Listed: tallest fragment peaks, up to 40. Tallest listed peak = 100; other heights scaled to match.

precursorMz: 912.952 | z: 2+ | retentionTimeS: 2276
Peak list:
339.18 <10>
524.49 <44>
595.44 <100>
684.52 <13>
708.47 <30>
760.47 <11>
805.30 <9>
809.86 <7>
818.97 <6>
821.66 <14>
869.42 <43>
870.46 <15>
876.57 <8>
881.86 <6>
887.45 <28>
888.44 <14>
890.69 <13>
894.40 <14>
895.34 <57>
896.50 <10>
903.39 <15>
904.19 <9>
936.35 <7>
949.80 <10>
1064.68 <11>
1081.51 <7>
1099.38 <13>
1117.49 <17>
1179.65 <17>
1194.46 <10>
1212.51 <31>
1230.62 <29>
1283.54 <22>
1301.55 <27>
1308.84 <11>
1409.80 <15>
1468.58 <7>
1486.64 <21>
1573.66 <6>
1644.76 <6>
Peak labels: 339.18 y_3 | 524.49 y_5 | 595.44 y_6 | 708.47 y_7 | 760.47 y_14-H2O++ | 809.86 y_15-H2O++ | 818.97 y_15++ | 821.66 y_8 | 876.57 b_8 | 949.80 y_9 | 1064.68 y_10 | 1099.38 b_10-H2O | 1117.49 b_10 | 1179.65 y_11 | 1212.51 b_11-H2O | 1230.62 b_11 | 1283.54 b_12-H2O | 1301.55 b_12 | 1308.84 y_12 | 1409.80 y_13 | 1468.58 b_14-H2O | 1486.64 b_14 | 1573.66 b_15 | 1644.76 b_16
Candidate: TSVQTEDDQLIAGQSAR[+6.0201]
Match confidence: high
Modified residues: a heavy SILAC label on R17; Calculated monoisotopic mass: 1823.8957 Da; Explained intensity: 64%; Backbone bonds with an ion: 13 of 16; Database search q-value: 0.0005; Observed mass: 1823.889 Da; Stretches of unproven order: T1-S2, V3-Q4, G13-Q14

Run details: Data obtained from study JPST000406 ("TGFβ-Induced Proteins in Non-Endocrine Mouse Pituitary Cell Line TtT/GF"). The sample analysed here came from Mus musculus. The sample: strain: TtT/GF; material: cultured cells; silac mix: vehicle (light) and TGFβ (heavy); fraction: fraction 2. The proteins had been digested by trypsin. The data come from LTQ Orbitrap. MS2 resolution: low (0.5 m/z tolerance).